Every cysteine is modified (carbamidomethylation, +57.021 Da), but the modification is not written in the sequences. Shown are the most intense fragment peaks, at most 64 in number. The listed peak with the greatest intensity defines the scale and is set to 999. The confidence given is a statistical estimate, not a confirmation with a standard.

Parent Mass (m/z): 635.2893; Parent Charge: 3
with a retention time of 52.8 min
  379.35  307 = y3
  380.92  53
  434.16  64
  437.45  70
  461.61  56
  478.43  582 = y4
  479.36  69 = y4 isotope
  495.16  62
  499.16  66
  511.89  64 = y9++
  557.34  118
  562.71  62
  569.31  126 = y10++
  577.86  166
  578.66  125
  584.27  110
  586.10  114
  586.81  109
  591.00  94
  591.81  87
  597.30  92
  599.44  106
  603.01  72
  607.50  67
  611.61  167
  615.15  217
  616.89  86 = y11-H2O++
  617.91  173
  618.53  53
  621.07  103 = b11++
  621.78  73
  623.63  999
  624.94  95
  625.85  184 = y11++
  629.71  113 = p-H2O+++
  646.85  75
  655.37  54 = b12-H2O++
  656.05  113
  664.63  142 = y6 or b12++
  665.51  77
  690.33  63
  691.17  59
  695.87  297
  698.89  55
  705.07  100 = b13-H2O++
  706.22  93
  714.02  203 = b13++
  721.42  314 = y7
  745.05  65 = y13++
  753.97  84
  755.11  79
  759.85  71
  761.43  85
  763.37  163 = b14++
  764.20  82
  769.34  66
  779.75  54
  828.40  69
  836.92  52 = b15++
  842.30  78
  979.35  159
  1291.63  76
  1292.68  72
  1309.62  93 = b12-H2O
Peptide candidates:
#1 EGDNTHLN[Deamidated]DWGSVVFGR (confidence 75%)
#2 EGDN[Deamidated]THLNDWGSVVFGR (confidence 20%)

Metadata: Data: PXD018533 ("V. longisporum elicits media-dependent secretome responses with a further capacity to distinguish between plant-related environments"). Taxon: Verticillium longisporum. Recorded for this sample: strain: Vl43; material: culture supernatant (exoproteome); medium: simulated xylem medium; time: 4 days in test medium after 4 days pre-culture. Digested with trypsin. Acquisition: CID on LTQ Orbitrap Velos. Fragments were measured at unit resolution, so match them within 0.5 m/z.